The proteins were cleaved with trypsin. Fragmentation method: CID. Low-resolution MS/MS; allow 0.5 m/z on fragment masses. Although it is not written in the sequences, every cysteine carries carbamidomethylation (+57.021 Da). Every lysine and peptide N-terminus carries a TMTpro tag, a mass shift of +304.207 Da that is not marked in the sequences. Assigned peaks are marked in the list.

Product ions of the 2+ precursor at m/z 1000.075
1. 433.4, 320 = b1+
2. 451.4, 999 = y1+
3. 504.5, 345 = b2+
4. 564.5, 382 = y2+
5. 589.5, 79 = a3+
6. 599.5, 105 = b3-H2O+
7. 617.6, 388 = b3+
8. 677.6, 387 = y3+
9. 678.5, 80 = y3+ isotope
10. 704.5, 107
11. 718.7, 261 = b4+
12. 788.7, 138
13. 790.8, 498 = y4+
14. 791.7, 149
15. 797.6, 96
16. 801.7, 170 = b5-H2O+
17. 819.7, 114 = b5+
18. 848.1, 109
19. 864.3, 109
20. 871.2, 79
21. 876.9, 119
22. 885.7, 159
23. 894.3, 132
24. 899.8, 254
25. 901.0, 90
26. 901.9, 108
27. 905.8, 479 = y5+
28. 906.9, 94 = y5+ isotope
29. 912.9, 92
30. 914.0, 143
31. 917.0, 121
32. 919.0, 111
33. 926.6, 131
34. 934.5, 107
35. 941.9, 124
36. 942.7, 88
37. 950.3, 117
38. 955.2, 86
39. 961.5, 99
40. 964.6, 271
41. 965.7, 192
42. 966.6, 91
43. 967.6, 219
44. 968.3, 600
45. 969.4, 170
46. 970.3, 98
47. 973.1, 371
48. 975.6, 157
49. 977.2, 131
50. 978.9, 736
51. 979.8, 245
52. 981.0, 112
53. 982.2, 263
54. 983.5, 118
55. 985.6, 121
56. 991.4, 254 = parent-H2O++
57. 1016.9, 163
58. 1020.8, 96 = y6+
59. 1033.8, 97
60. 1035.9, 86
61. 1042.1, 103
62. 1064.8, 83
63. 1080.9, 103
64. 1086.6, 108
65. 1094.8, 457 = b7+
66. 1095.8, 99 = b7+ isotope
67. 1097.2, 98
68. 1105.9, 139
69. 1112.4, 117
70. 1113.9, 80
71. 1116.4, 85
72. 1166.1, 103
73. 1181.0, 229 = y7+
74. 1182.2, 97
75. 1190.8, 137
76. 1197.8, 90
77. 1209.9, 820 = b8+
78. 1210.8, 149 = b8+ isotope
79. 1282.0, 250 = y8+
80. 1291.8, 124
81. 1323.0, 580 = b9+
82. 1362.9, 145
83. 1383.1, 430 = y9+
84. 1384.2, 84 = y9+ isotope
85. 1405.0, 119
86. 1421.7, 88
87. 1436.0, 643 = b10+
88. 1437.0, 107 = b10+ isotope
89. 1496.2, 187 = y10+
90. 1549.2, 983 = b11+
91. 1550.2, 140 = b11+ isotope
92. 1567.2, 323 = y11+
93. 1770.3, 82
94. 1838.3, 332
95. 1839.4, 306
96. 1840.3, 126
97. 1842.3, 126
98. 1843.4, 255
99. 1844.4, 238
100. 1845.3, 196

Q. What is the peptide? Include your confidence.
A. QALTTCDDILIK
Est. probability: 0.99
Other possibilities: none found

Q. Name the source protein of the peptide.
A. Kinesin-like protein KIF20A (KIF20A, O95235), residues 773 to 784.